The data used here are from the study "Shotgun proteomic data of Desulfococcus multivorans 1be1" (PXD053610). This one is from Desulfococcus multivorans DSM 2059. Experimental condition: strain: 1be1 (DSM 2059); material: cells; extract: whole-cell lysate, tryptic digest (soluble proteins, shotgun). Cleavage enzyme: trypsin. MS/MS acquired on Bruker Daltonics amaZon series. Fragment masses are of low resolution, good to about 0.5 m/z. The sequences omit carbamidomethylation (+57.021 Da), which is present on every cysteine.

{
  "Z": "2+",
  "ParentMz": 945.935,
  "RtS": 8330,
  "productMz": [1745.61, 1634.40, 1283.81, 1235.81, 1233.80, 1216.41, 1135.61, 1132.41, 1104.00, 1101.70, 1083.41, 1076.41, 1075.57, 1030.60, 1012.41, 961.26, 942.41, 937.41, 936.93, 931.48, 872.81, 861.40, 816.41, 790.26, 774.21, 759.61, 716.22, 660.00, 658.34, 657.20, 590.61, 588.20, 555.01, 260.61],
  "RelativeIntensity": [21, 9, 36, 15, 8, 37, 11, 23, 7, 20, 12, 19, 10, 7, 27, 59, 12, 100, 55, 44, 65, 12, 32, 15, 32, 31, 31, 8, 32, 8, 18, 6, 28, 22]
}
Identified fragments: 658.34 y5; 759.61 y6; 816.41 y7; 931.48 y8; 1030.60 y9; 1101.70 y10; 790.26 b7; 861.40 b8; 1075.57 b10; 1132.41 b11; 1233.80 b12; 1012.41 y9-H2O; 942.41 b9-H2O; 936.93 precursor-H2O++
Best match: DSNLCTVAVDGTPWDIK
Estimated probability: 0.99
Elemental formula: C81H127N21O29S | Calculated mass: 1889.8829 Da | Intensity explained: 37% | Backbone bonds with an ion: 6 of 16 | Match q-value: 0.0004 | Protein: WD40-like beta Propeller containing protein (dsmv_0156, S7TTQ9) | Position in protein: 329-345 | Species: Desulfococcus multivorans